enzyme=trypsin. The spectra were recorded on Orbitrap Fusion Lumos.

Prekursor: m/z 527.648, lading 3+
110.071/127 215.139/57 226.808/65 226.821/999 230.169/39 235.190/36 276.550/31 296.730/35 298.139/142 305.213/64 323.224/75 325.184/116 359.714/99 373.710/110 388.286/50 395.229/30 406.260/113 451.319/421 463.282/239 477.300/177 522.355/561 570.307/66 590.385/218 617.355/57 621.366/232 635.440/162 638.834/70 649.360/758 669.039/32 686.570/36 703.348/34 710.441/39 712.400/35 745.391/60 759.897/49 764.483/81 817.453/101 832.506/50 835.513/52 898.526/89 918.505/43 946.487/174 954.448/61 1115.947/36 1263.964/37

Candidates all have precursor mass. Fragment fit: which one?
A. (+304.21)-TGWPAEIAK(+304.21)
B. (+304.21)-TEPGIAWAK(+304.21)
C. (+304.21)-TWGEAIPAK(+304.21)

(+304.21)-TGWPAEIAK(+304.21), choice A. The b and y ions that match come to 10 for A, 3 for B and 4 for C.

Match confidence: 0.99
Annotation: 298.139 internal-PAE | 305.213 whole tag | 406.260 b1 | 451.319 y1 | 463.282 b2 | 522.355 y2 | 621.366 a3 | 635.440 y3 | 649.360 b3 | 764.483 y4 | 817.453 b5 | 835.513 y5 | 946.487 b6